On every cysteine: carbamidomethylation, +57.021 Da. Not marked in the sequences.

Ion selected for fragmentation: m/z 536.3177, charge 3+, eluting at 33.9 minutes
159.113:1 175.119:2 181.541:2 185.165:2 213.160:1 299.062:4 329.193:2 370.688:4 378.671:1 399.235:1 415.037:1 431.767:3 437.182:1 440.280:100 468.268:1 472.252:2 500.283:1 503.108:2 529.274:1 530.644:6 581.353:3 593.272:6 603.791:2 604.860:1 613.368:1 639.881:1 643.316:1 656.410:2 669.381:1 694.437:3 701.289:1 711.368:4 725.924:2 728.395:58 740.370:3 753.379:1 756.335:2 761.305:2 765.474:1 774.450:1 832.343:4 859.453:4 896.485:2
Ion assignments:
- y1, 175.119
- y3, 329.193
- b3, 399.235
- y8-17(2+), 431.767
- y8(2+), 440.280
- y4-17, 468.268
- b4, 500.283
- prec-17(3+), 530.644
- y5-17, 581.353
- y11(2+), 604.860
- b5, 613.368
- b11(2+), 639.881
- y12(2+), 669.381
- y6-17, 694.437
- b6-17, 711.368
- y13(2+), 725.924
- b6, 728.395
- y7-17, 765.474
- b8, 896.485
Call: RIETLDPALIRPGR (99%)
Modified residues: none
Molecular formula: C70H123N23O20
Precursor mass error: -0.1 ppm
Matched intensity: 79%
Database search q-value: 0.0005
Protein: 26S proteasome regulatory subunit 4 (PSMC1, P62191)
Residues: 333-346
Precursor neutral mass: 1605.931 Da
Termini: one end was not made by the enzyme
Residues the ladder does not order: P7-A8, L9-R11, P12-G13

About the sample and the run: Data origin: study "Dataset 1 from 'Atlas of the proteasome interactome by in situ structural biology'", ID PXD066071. The sample originates from Homo sapiens. Cells crosslinked with SDA and UV, streptavidin pull-down, TEV elution, digestion; peptides fractionated by size exclusion (Superdex 30) then SCX; Orbitrap Eclipse, BoxCar acquisition, optional FAIMS. Sample details: treatment: in situ SDA crosslinking with UV; fraction: SEC fraction 10. The proteins had been digested by trypsin. Instrument for these spectra: Orbitrap Eclipse.